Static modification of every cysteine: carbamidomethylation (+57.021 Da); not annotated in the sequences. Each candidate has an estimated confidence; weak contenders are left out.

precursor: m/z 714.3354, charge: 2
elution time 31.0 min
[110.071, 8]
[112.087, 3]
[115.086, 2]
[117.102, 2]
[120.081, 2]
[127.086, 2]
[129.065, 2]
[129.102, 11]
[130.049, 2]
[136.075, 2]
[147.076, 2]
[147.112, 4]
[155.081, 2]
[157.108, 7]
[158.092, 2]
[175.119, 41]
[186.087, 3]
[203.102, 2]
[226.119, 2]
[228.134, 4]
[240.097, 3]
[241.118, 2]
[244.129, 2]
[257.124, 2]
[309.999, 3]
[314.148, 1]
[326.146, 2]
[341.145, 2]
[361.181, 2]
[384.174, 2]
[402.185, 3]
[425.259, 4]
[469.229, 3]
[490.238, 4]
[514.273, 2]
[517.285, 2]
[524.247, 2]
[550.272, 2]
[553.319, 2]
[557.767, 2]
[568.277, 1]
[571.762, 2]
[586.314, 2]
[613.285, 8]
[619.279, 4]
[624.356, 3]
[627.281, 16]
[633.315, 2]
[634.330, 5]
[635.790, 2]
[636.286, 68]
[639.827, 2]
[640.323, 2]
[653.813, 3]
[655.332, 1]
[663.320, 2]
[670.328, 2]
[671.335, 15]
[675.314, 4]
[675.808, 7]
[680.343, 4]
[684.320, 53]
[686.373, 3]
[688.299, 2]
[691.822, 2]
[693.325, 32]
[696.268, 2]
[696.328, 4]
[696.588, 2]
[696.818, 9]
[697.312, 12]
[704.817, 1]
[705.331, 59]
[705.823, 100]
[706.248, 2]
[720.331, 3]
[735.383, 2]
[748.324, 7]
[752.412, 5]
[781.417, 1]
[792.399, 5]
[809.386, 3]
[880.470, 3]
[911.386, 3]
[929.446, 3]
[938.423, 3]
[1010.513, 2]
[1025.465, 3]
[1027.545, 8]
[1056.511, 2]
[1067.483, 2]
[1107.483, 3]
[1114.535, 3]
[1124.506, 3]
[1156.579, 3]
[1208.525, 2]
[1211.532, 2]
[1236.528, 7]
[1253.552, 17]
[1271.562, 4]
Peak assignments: y(1) +R = 175.119, y(3) +GE = 361.181, y(4) +R = 517.285, y(5) +Y = 680.343, y(6) +E = 809.386, y(7) +E = 938.423, y(10) +GFE = 1271.562, y(10)^2 = 636.286, b(4) = 490.238, b(5) +E = 619.279, b(6) +E = 748.324, b(7) +Y = 911.386, b(8) +R = 1067.483, b(9) +G = 1124.506, b(10) +E = 1253.552, b(10)^2 = 627.281, y(1)-H2O = 157.108, y(1)-NH3 = 158.092, y(5)-NH3 = 663.320, b(9)-NH3 = 1107.483, b(10)-NH3 = 1236.528, a(6) = 720.331, parent-H2O^2 = 705.331, parent-NH3^2 = 705.823, Imm-R-NH3 = 112.087, Imm-F = 120.081, Imm-Y = 136.075
Proposed peptide: RGFEEEYRGER
Posterior probability: 0.99
Modified residues: none; Molecular formula: C60H90N20O21; Theoretical neutral mass: 1426.6589 Da; Precursor mass error: -1.9 ppm; Bond coverage: 8 of 10

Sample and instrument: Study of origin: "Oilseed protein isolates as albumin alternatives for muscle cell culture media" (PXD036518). Recorded for this sample: organism: Brassica napus; material: rapeseed protein isolate; extract: alkaline extraction, acid precipitation, soluble at pH 7.2, ultrafiltration 3 kDa. Proteolysis: trypsin. Spectra were acquired by HCD fragmentation; the instrument was Orbitrap Exploris 480.